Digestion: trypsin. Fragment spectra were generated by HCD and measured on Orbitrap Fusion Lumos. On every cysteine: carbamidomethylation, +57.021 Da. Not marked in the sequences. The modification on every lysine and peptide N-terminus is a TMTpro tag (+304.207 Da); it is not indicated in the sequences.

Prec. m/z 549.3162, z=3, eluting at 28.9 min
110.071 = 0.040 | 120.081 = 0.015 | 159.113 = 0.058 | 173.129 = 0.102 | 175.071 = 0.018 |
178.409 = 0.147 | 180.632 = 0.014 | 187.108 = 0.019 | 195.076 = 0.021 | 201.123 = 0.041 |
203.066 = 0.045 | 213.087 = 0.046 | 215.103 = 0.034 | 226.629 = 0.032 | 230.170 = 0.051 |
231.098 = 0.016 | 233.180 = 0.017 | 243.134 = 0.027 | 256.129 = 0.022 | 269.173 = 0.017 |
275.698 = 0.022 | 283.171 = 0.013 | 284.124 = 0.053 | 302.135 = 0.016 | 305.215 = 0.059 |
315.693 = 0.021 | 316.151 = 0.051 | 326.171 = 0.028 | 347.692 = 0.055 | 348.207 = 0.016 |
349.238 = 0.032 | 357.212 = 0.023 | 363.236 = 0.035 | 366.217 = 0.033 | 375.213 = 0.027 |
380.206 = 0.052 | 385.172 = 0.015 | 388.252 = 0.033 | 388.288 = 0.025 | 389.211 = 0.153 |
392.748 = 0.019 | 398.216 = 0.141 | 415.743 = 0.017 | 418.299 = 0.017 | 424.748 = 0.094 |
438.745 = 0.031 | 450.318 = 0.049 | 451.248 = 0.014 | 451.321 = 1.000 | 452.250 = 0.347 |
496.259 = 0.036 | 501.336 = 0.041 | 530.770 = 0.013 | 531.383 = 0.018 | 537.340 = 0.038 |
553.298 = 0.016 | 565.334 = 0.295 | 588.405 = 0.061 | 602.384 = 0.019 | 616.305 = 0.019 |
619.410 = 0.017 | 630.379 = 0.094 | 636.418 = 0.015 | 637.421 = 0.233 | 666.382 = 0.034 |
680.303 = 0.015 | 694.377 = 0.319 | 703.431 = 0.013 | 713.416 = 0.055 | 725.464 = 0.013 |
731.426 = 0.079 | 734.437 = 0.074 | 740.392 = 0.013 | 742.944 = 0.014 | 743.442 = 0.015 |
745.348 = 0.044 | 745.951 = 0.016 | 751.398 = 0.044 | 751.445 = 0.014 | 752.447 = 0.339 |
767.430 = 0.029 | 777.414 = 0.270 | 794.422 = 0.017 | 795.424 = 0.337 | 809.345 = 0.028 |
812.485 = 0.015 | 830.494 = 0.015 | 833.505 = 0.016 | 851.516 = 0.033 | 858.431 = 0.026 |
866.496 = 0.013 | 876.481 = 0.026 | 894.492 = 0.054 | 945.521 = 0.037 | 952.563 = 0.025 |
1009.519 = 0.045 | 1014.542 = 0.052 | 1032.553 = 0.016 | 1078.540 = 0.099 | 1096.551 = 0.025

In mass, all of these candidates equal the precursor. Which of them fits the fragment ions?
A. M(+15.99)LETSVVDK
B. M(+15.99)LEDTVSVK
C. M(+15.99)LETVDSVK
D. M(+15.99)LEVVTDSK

Answer: C
Matched b and y fragment ions: 7 for A, 9 for B, 13 for C and 5 for D.

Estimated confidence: near certain, 99%
Matched peaks: 451.32 is y1, 452.25 is b1, 752.45 is y4, 795.42 is b4, 694.38 is b3, 565.33 is b2, 777.41 is b4-H2O, 637.42 is y3, 173.13 is int TV-CO, 1078.54 is b7-H2O, 630.38 is b3-CH4SO, 731.43 is b4-CH4SO, 734.44 is y4-H2O, 305.22 is cleaved tag, 159.11 is int SV-CO, 894.49 is b5, 284.12 is int VDS-H2O, 316.15 is int TVD, 213.09 is int ET-H2O, 203.07 is int DS, 1009.52 is b6, 201.12 is int TV, 501.34 is b2-CH4SO, 537.34 is a2, 945.52 is b6-CH4SO, 215.10 is int VD, 666.38 is a3, 851.52 is y5, 767.43 is a4, 243.13 is int LE, 876.48 is b5-H2O, 1096.55 is b7, 952.56 is y6, 275.70 is y2^2+, 187.11 is int SV, 175.07 is int DS-CO, 619.41 is y3-H2O, 231.10 is int ET, 833.51 is y5-H2O, 302.14 is int VDS, 1032.55 is b7-CH4SO, 830.49 is b5-CH4SO, 866.50 is a5